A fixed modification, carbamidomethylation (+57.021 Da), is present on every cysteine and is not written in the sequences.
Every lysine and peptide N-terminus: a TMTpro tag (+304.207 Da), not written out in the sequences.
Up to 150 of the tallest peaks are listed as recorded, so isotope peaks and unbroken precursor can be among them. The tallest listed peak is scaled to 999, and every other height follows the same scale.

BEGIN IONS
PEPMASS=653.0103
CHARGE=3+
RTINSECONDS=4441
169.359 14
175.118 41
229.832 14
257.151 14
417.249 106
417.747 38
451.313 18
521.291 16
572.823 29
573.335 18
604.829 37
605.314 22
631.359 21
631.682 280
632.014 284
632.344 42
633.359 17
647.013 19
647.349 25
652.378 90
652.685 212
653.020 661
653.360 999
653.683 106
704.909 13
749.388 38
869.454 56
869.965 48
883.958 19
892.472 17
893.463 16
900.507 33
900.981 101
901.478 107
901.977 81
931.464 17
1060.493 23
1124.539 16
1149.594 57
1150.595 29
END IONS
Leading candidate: SELDM(ox)LDIREIFR
Estimated confidence: strong, 90%
Formula: C79[13C]7H142N20[15N]2O27S; Mass error: -11.2 ppm; Matched intensity: 26%; Bond coverage: 4 of 12; Observed mass: 1956.009 Da
Explained peaks: y1 (175.118); y6++ (417.249); y6++ isotope (417.747); b2 (521.291); y9-CH4SO++ (572.823); y9++ (604.829); parent-CH4SO+++ (631.682); parent-CH4SO+++ isotope (632.014); parent-CH4SO+++ 2nd isotope (632.344); parent-H2O+++ (647.013); parent-NH3+++ (647.349); b4 (749.388); b7 (1124.539)

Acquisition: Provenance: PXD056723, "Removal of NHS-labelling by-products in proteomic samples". Species listed for the study: Homo sapiens and Bos taurus. Tryptic digests labelled with TMTpro, quenched/treated with Tris, hydroxylamine or methylamine (or methanol, ammonium hydroxide for protein mix, 3 h); channels pooled and phosphopeptides enriched with magnetic Zr IMAC beads; LC-MS/MS on Orbitrap Ascend. Conditions of this sample: strain: Expi293; material: cell line tryptic peptides; treatment: Tris quench. Cleaved with trypsin. Acquisition: HCD on Orbitrap Ascend.